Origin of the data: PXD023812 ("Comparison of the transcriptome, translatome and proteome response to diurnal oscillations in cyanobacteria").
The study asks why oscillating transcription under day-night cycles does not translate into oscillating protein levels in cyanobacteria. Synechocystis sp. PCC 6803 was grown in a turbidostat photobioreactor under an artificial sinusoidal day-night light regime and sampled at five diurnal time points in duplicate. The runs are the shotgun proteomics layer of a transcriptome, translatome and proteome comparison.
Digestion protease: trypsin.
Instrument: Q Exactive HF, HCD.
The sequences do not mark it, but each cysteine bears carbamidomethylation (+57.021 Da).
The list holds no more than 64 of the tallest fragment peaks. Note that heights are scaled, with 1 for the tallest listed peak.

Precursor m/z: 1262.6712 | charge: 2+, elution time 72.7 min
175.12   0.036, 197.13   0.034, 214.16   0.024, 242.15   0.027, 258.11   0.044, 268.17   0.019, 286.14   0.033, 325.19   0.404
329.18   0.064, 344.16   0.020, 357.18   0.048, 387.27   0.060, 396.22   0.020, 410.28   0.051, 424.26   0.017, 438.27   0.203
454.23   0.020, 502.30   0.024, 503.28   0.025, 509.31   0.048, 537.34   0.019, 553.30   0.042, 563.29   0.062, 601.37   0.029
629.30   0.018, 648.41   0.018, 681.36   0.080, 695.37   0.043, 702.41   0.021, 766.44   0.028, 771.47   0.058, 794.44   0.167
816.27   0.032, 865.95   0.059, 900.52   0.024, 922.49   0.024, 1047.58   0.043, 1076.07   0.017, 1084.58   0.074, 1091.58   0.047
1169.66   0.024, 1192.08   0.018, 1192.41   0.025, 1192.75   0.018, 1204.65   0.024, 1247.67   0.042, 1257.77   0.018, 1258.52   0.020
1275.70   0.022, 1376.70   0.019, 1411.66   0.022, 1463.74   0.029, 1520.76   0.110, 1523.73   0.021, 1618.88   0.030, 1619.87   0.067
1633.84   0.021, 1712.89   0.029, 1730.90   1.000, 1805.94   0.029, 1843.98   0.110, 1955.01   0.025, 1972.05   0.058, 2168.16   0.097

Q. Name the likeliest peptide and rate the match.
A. AN[Deamidated]AVPVQIPIGSEAEFEGIVDLVR [good]

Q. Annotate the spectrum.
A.
- y1, 175.12
- y3, 387.27
- y4, 502.30
- y5, 601.37
- y7, 771.47
- y8, 900.52
- y9, 1047.58
- y11, 1247.67
- y12, 1376.70
- y13, 1463.74
- y14, 1520.76
- y15, 1633.84
- y16, 1730.90
- y16^2, 865.95
- y17, 1843.98
- y17^2, 922.49
- y18, 1972.05
- y20, 2168.16
- y20^2, 1084.58
- b3, 258.11
- b4, 357.18
- b5, 454.23
- b6, 553.30
- b7, 681.36
- b8, 794.44
- y16-H2O, 1712.89
- y18-NH3, 1955.01
- y20-NH3^2, 1076.07
- a4, 329.18
- a8, 766.44
- internal VP, 197.13
- internal QI-CO, 214.16
- internal QI, 242.15
- internal AVP, 268.17
- internal N[Deamidated]AV, 286.14
- internal PVQ, 325.19
- internal VPVQ, 424.26
- internal PVQI, 438.27
- internal PVQIPI, 648.41

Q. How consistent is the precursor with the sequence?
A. Error in ppm: +2.3 (calculated m/z 1262.6683).

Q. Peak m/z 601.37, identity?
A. m/z 601.37 is labelled y5, which refers to the last 5 residues (VDLVR), charge 1+.